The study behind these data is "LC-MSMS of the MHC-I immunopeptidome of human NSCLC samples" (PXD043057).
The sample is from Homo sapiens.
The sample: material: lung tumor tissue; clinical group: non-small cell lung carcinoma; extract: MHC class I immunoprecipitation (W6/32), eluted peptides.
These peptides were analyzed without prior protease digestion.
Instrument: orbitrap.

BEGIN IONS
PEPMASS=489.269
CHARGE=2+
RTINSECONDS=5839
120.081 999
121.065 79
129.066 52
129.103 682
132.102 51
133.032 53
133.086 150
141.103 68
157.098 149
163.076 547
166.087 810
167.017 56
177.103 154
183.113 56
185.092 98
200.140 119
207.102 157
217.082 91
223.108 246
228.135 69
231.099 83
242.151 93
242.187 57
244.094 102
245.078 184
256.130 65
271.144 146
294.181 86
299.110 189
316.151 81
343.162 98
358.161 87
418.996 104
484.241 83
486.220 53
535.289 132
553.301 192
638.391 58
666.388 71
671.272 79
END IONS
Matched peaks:
y1+ +F 166.087
y2+ +K 294.181
b2+ +SP 185.092
b3+ +A 256.130
b4+ +S 343.162
a2+ 157.098
a3+ 228.135
int(SLD) 316.151
int(PASLD) 484.241
imm. F 120.081
ID: SPASLDLKF
Conf.: high, 99%
Lower-ranked matches: -
Chemical formula: C45H72N10O14 | Protein match: Endoribonuclease Dicer (DICER1, Q9UPY3) | Position in protein: 364-372 | Organism: Homo sapiens | Observed mass: 976.523 Da